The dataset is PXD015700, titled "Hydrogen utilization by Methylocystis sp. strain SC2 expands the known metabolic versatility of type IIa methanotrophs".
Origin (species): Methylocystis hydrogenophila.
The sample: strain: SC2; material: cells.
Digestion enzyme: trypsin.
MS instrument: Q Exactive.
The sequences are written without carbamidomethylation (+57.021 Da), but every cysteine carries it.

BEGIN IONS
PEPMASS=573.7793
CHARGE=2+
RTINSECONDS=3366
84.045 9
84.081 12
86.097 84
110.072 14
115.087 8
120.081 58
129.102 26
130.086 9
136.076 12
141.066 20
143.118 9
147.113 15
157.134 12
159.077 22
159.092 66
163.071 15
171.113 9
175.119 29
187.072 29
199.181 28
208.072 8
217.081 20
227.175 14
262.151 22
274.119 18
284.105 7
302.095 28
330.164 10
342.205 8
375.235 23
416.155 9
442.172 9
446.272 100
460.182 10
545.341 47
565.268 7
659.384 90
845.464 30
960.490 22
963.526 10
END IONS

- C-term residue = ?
  The residue is arginine (R).

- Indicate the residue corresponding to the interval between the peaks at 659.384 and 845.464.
  Taking the difference yields 186.080, in agreement with tryptophan (W), residue mass 186.079.

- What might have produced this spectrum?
  ADDWNVALSR [confident]

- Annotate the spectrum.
  y4 at 446.272; y6 at 659.384; imm(L/I) at 86.097; imm(W) at 159.092; y5 at 545.341; y7 at 845.464; y1 at 175.119; b2 at 187.072; b3 at 302.095; y3 at 375.235; a2 at 159.077; y2 at 262.151; y8 at 960.490; VA-CO internal at 143.118; DWN internal at 416.155; VA internal at 171.113; precursor-NH3++ at 565.268